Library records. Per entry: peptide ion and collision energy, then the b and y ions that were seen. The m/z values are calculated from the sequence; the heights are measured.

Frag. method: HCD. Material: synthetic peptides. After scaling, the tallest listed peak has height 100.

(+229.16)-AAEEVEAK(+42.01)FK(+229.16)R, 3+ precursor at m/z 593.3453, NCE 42
```text
mass_to_charge 175.119; h 88; id y1
mass_to_charge 266.692; h 4; id y2 2+
mass_to_charge 301.207; h 51; id b1
mass_to_charge 340.226; h 5; id y3 2+
mass_to_charge 372.244; h 32; id b2
mass_to_charge 425.279; h 6; id y4 2+
mass_to_charge 460.798; h 51; id y5 2+
mass_to_charge 501.287; h 62; id b3
mass_to_charge 525.319; h 6; id y6 2+
mass_to_charge 532.377; h 5; id y2
mass_to_charge 574.853; h 19; id y7 2+
mass_to_charge 630.330; h 100; id b4
mass_to_charge 639.374; h 10; id y8 2+
mass_to_charge 679.445; h 8; id y3
mass_to_charge 703.896; h 7; id y9 2+
mass_to_charge 729.398; h 36; id b5
mass_to_charge 739.414; h 17; id y10 2+
mass_to_charge 802.458; h 15; id b10 2+
mass_to_charge 849.551; h 8; id y4
mass_to_charge 858.441; h 31; id b6
mass_to_charge 920.588; h 14; id y5
mass_to_charge 929.478; h 12; id b7
mass_to_charge 1049.630; h 12; id y6
mass_to_charge 1099.583; h 8; id b8
mass_to_charge 1148.699; h 9; id y7
mass_to_charge 1246.652; h 2; id b9
mass_to_charge 1277.741; h 5; id y8
mass_to_charge 1406.784; h 2; id y9
```

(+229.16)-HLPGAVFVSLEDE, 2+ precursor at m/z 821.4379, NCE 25
```text
mass_to_charge 148.060; h 9; id y1
mass_to_charge 263.087; h 17; id y2
mass_to_charge 367.229; h 9; id b1
mass_to_charge 392.130; h 26; id y3
mass_to_charge 402.750; h 39; id b6 2+
mass_to_charge 476.284; h 98; id b7 2+
mass_to_charge 480.313; h 65; id b2
mass_to_charge 505.214; h 15; id y4
mass_to_charge 525.819; h 100; id b8 2+
mass_to_charge 569.335; h 76; id b9 2+
mass_to_charge 592.246; h 41; id y5
mass_to_charge 625.877; h 9; id b10 2+
mass_to_charge 690.398; h 78; id b11 2+
mass_to_charge 691.314; h 15; id y6
mass_to_charge 705.424; h 17; id b5
mass_to_charge 747.911; h 83; id b12 2+
mass_to_charge 804.493; h 67; id b6
mass_to_charge 838.383; h 13; id y7
mass_to_charge 1050.630; h 80; id b8
mass_to_charge 1137.662; h 22; id b9
mass_to_charge 1162.563; h 15; id y11
```

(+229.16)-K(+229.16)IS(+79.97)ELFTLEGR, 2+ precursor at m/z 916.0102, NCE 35
```text
mass_to_charge 175.119; h 36; id y1
mass_to_charge 232.140; h 100; id y2
mass_to_charge 361.183; h 13; id y3
mass_to_charge 474.267; h 12; id y4
mass_to_charge 575.315; h 16; id y5
mass_to_charge 587.428; h 78; id b1
mass_to_charge 700.512; h 19; id b2
mass_to_charge 722.383; h 24; id y6
mass_to_charge 964.510; h 28; id y8
```

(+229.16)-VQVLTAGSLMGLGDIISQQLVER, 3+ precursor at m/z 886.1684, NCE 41
```text
mass_to_charge 175.119; h 65; id y1
mass_to_charge 304.162; h 24; id y2
mass_to_charge 329.239; h 20; id b1
mass_to_charge 403.230; h 27; id y3
mass_to_charge 457.297; h 52; id b2
mass_to_charge 516.314; h 14; id y4
mass_to_charge 556.366; h 80; id b3
mass_to_charge 644.373; h 21; id y5
mass_to_charge 669.450; h 100; id b4
mass_to_charge 770.497; h 73; id b5
mass_to_charge 772.431; h 23; id y6
mass_to_charge 841.534; h 36; id b6
mass_to_charge 859.463; h 81; id y7
mass_to_charge 898.556; h 40; id b7
mass_to_charge 972.547; h 78; id y8
mass_to_charge 985.588; h 84; id b8
mass_to_charge 1085.631; h 36; id y9
mass_to_charge 1098.672; h 20; id b9
mass_to_charge 1200.658; h 23; id y10
mass_to_charge 1229.713; h 11; id b10
mass_to_charge 1257.680; h 67; id y11
mass_to_charge 1286.734; h 13; id b11
mass_to_charge 1370.764; h 9; id y12
mass_to_charge 1427.785; h 25; id y13
mass_to_charge 1558.826; h 7; id y14
```

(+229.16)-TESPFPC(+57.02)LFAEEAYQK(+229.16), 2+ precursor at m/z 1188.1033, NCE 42
```text
mass_to_charge 331.218; h 54; id b1
mass_to_charge 376.276; h 57; id y1
mass_to_charge 460.260; h 100; id b2
mass_to_charge 504.334; h 34; id y2
mass_to_charge 547.292; h 65; id b3
mass_to_charge 644.345; h 11; id b4
mass_to_charge 667.398; h 25; id y3
mass_to_charge 738.435; h 19; id y4
mass_to_charge 791.414; h 39; id b5
mass_to_charge 867.477; h 10; id y5
mass_to_charge 888.466; h 1; id b6
mass_to_charge 958.477; h 1; id y14 2+
mass_to_charge 996.520; h 6; id y6
mass_to_charge 1048.497; h 8; id b7
mass_to_charge 1067.557; h 8; id y7
mass_to_charge 1161.581; h 4; id b8
mass_to_charge 1214.625; h 5; id y8
mass_to_charge 1308.650; h 2; id b9
mass_to_charge 1327.710; h 1; id y9
mass_to_charge 1379.687; h 1; id b10
mass_to_charge 1584.793; h 1; id y11
```

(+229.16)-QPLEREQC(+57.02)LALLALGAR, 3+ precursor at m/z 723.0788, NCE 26
```text
mass_to_charge 175.119; h 75; id y1
mass_to_charge 246.156; h 4; id y2
mass_to_charge 303.178; h 13; id y3
mass_to_charge 358.229; h 100; id b1
mass_to_charge 416.262; h 15; id y4
mass_to_charge 427.258; h 11; id b5 2+
mass_to_charge 455.282; h 5; id b2
mass_to_charge 487.299; h 33; id y5
mass_to_charge 491.780; h 6; id b6 2+
mass_to_charge 555.809; h 9; id b7 2+
mass_to_charge 568.366; h 23; id b3
mass_to_charge 600.383; h 32; id y6
mass_to_charge 635.824; h 19; id b8 2+
mass_to_charge 692.366; h 26; id b9 2+
mass_to_charge 697.408; h 25; id b4
mass_to_charge 713.467; h 26; id y7
mass_to_charge 727.885; h 84; id b10 2+
```

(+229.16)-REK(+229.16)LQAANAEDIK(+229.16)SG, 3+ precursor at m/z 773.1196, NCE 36
```text
mass_to_charge 386.271; h 9; id b1
mass_to_charge 515.314; h 9; id b2
mass_to_charge 520.329; h 29; id y3
mass_to_charge 557.361; h 33; id b5 2+
mass_to_charge 592.879; h 39; id b6 2+
mass_to_charge 628.398; h 28; id b7 2+
mass_to_charge 633.413; h 65; id y4
mass_to_charge 685.419; h 39; id b8 2+
mass_to_charge 720.938; h 10; id b9 2+
mass_to_charge 748.440; h 37; id y5
mass_to_charge 785.459; h 26; id b10 2+
mass_to_charge 842.973; h 100; id b11 2+
mass_to_charge 877.483; h 17; id y6
mass_to_charge 899.515; h 12; id b12 2+
mass_to_charge 948.520; h 17; id y7
mass_to_charge 1062.563; h 18; id y8
mass_to_charge 1133.600; h 11; id y9
mass_to_charge 1204.637; h 9; id y10
```

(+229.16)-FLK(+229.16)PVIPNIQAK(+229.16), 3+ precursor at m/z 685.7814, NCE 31
```text
mass_to_charge 376.276; h 9; id y1
mass_to_charge 377.239; h 4; id b1
mass_to_charge 424.294; h 23; id b3 2+
mass_to_charge 447.313; h 16; id y2
mass_to_charge 450.279; h 31; id y6 2+
mass_to_charge 472.820; h 1; id b4 2+
mass_to_charge 490.323; h 3; id b2
mass_to_charge 506.821; h 3; id y7 2+
mass_to_charge 522.354; h 44; id b5 2+
mass_to_charge 575.371; h 17; id y3
mass_to_charge 578.897; h 100; id b6 2+
mass_to_charge 627.423; h 1; id b7 2+
mass_to_charge 684.444; h 10; id b8 2+
mass_to_charge 688.456; h 5; id y4
mass_to_charge 740.986; h 6; id b9 2+
mass_to_charge 783.511; h 2; id y10 2+
mass_to_charge 802.498; h 3; id y5
mass_to_charge 805.016; h 3; id b10 2+
mass_to_charge 840.053; h 2; id y11 2+
mass_to_charge 847.581; h 3; id b3
mass_to_charge 899.551; h 32; id y6
mass_to_charge 1012.635; h 2; id y7
mass_to_charge 1043.702; h 3; id b5
mass_to_charge 1156.786; h 10; id b6
mass_to_charge 1208.756; h 4; id y9
```

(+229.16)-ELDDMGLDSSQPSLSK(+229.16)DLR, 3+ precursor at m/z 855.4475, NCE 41
```text
mass_to_charge 175.119; h 27; id y1
mass_to_charge 288.203; h 100; id y2
mass_to_charge 359.213; h 34; id b1
mass_to_charge 403.230; h 4; id y3
mass_to_charge 424.264; h 1; id y5 2+
mass_to_charge 472.297; h 11; id b2
mass_to_charge 572.848; h 10; id y8 2+
mass_to_charge 587.324; h 29; id b3
mass_to_charge 680.393; h 2; id y10 2+
mass_to_charge 702.351; h 73; id b4
mass_to_charge 723.909; h 6; id y11 2+
mass_to_charge 833.391; h 16; id b5
mass_to_charge 847.520; h 6; id y5
mass_to_charge 890.413; h 41; id b6
mass_to_charge 931.996; h 2; id y15 2+
mass_to_charge 960.604; h 2; id y6
mass_to_charge 1003.497; h 6; id b7
mass_to_charge 1047.636; h 5; id y7
mass_to_charge 1118.524; h 12; id b8
mass_to_charge 1144.689; h 22; id y8
mass_to_charge 1446.811; h 2; id y11
```